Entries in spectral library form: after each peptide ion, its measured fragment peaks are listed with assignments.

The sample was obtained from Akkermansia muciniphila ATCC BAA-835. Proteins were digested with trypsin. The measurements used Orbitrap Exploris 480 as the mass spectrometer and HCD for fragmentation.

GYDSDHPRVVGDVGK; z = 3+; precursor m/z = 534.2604
> 110.07, 121 imm H
> 126.09, 23
> 129.10, 180 y1-H2O
> 130.09, 67 y1-NH3
> 136.08, 467 imm Y
> 147.11, 116 y1
> 174.09, 271
> 175.12, 28
> 186.12, 51 y2-H2O
> 193.10, 999 a2
> 204.13, 224 y2
> 221.09, 144 b2
> 279.10, 39 YD internal
> 303.20, 265 y3
> 336.12, 59 b3
> 337.16, 108
> 340.13, 21 SDH internal
> 365.15, 82
> 422.56, 23 y12^3
> 427.16, 42
> 455.15, 65 DSDH internal
> 460.90, 42 y13^3
> 463.77, 180 y9^2
> 469.74, 26
> 475.25, 35 y5
> 478.24, 33
> 482.24, 39
> 509.25, 26
> 515.26, 51 y14^3
> 518.30, 43
> 532.30, 299 y10^2
> 539.75, 115
> 574.32, 46 y6
> 589.35, 99
> 589.82, 92 y11^2
> 590.33, 61
> 591.32, 34
> 617.80, 23
> 621.28, 30
> 624.34, 131 PRVVGD internal
> 633.33, 320 y12^2
> 640.79, 22
> 647.24, 30 a6
> 649.79, 121 b12^2
> 675.24, 32 b6
> 676.36, 25
> 681.84, 105 y13-H2O^2
> 690.85, 921 y13^2
> 702.42, 222
> 761.40, 74
> 764.38, 24
> 780.43, 41
> 798.46, 26
> 865.49, 156
> 906.46, 22
> 926.54, 143 y9
> 963.46, 88
> 964.48, 28
> 1062.55, 21
> 1078.49, 186
> 1177.56, 50
> 1178.60, 27
> 1234.60, 38
> 1252.63, 21
Match probability: 99%

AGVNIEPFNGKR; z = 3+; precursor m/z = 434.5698
> 101.07, 199 a2
> 102.06, 115 imm E
> 110.07, 97
> 120.08, 240 imm F
> 129.07, 186 b2
> 129.10, 519
> 130.09, 69
> 147.11, 126
> 157.13, 100
> 159.09, 100
> 167.08, 70
> 175.12, 325 y1
> 183.11, 144
> 185.16, 185
> 200.14, 461 a3
> 212.10, 72
> 214.12, 79 VN internal
> 215.14, 95 IE-CO internal
> 228.13, 250 b3
> 231.11, 92
> 242.15, 90
> 243.13, 61 IE internal
> 271.14, 97 GVN internal
> 303.21, 112 y2
> 325.19, 86
> 345.21, 105
> 357.18, 60 NIE internal
> 359.70, 411 y6^2
> 360.19, 99
> 415.22, 392 y7-H2O^2
> 417.21, 107
> 422.26, 66
> 425.72, 97
> 431.77, 100
> 432.26, 148
> 457.25, 60 y4-NH3
> 473.77, 518
> 474.28, 297 y4
> 481.30, 139
> 485.76, 87
> 522.27, 105
> 529.28, 65 y9-NH3^2
> 531.28, 868
> 536.33, 163
> 536.82, 285
> 537.79, 147 y9^2
> 543.29, 85
> 545.33, 147
> 578.81, 63 y10-NH3^2
> 587.36, 123
> 587.82, 497
> 601.88, 111
> 621.35, 136 y5
> 656.38, 80
> 673.40, 66
> 701.37, 70 y6-NH3
> 715.45, 90
> 718.40, 999 y6
> 753.39, 87
> 770.42, 507
> 798.41, 113
> 829.44, 68 y7-H2O
> 847.44, 382 y7
> 862.53, 148
Match probability: 99%

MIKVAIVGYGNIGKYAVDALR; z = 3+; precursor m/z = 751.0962
> 102.06, 52
> 104.05, 85 imm M
> 110.07, 63
> 120.08, 84
> 129.10, 999
> 136.08, 111 imm Y
> 147.11, 49
> 172.12, 52
> 175.12, 142 y1
> 183.15, 53
> 185.13, 57 AI internal
> 185.16, 123 IV-CO internal
> 186.12, 50 GK internal
> 213.16, 75 IV internal
> 217.14, 369 a2
> 242.19, 62 IK internal
> 245.13, 97 b2
> 284.20, 70 VAI internal
> 359.24, 189 y3
> 373.23, 85 b3
> 412.29, 67 IKVA internal
> 454.28, 71 b4-H2O
> 472.30, 247 b4
> 474.27, 71 y4
> 492.29, 96
> 511.35, 50
> 543.33, 88 b5
> 561.79, 57
> 573.34, 71 y5
> 600.32, 53
> 638.85, 56 y12^2
> 644.38, 164 y6
> 645.36, 50
> 669.72, 178 y19^3
> 700.38, 127
> 720.39, 109 y13^2
> 723.52, 54
> 748.90, 365 y14^2
> 781.91, 218
> 798.43, 380 y15^2
> 807.44, 289 y7
> 838.46, 121
> 853.99, 97
> 854.49, 156
> 854.97, 278 y16^2
> 873.97, 64
> 890.49, 547 y17^2
> 924.50, 201
> 935.51, 121
> 936.50, 50
> 940.03, 316 y18^2
> 976.50, 53
> 992.55, 410 y9
> 995.53, 48
> 1004.07, 207 y19^2
> 1004.57, 285 y19^2 M+1
> 1005.06, 131
> 1105.63, 82
> 1121.58, 90
> 1122.58, 110
> 1123.58, 113
> 1219.65, 50
> 1276.70, 127 y12
> 1496.78, 112 y14
Match probability: 99%

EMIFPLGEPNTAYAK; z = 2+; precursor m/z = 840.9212
> 104.05, 52 imm M
> 110.07, 98
> 120.08, 300 imm F
> 129.10, 270 y1-H2O
> 136.08, 84 imm Y
> 147.11, 80 y1
> 175.12, 101
> 183.15, 136 PL-CO internal
> 185.09, 78
> 199.18, 78
> 211.14, 87 PL internal
> 212.10, 91 PN internal
> 218.15, 73 y2
> 233.10, 289 a2
> 233.16, 78
> 243.08, 77 b2-H2O
> 245.13, 77 FP internal
> 261.09, 889 b2
> 328.17, 77
> 329.18, 60
> 342.20, 56
> 356.16, 165 b3-H2O
> 374.17, 434 b3
> 381.22, 69 y3
> 397.21, 142 PLGE internal
> 513.24, 50
> 571.39, 83
> 580.80, 306 y11^2
> 644.82, 50
> 654.33, 155 y12^2
> 764.39, 563 y7
> 780.39, 55
> 802.44, 65
> 830.45, 94
> 830.95, 138
> 835.42, 54
> 835.76, 62
> 887.50, 84
> 889.42, 51
> 893.44, 65 y8
> 943.46, 54
> 950.46, 422 y9
> 956.55, 195
> 960.51, 70
> 961.03, 102
> 996.05, 50
> 996.54, 176
> 997.03, 107
> 997.49, 55
> 1014.48, 66
> 1027.59, 217
> 1046.07, 56
> 1046.56, 50
> 1063.54, 183 y10
> 1142.59, 53 y11-H2O
> 1143.57, 62 y11-NH3
> 1155.64, 61
> 1160.59, 999 y11
> 1166.07, 63
> 1166.57, 180
> 1212.67, 142
> 1307.67, 150 y12
> 1308.67, 166 y12 M+1
> 1456.75, 98
Match probability: 99%